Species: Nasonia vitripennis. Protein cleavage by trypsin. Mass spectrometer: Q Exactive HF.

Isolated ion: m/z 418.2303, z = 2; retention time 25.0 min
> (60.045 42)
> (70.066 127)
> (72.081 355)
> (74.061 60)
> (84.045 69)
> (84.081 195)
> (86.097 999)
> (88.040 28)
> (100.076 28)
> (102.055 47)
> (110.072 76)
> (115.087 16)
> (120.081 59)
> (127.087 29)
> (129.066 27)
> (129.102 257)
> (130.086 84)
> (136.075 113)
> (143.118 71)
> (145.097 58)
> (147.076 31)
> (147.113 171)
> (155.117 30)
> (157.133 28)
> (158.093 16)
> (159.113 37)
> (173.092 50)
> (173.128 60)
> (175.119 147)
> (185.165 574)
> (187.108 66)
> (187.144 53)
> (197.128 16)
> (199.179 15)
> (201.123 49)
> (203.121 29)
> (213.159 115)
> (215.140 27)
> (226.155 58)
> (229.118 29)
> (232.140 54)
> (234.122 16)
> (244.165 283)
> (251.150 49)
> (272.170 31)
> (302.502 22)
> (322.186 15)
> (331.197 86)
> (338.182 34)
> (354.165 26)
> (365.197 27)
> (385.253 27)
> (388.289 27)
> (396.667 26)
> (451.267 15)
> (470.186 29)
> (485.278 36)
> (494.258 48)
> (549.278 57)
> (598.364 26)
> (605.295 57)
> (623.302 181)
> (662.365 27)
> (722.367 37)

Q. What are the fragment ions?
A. 147.113 is y_1; 244.165 is y_2; 331.197 is y_3; 494.258 is y_4; 623.302 is y_5; 722.367 is y_6; 213.159 is b_2; 129.102 is y_1-H2O; 130.086 is y_1-NH3; 226.155 is y_2-H2O; 605.295 is y_5-H2O; 185.165 is a_2; 201.123 is internal-VE-CO; 229.118 is internal-VE; 60.045 is imm. S; 70.066 is imm. P; 72.081 is imm. V; 84.045 is imm. E-H2O; 84.081 is imm. K-NH3; 86.097 is imm. L/I; 102.055 is imm. E; 136.075 is imm. Y

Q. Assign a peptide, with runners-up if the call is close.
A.
1. LVEYSPK (prob. 99%)

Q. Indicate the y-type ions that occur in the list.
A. y1, y2, y3, y4, y5 and y6.

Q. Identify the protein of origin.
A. Protein transport protein Sec24C (100116665, A0A7M7H476), residues 966 to 972.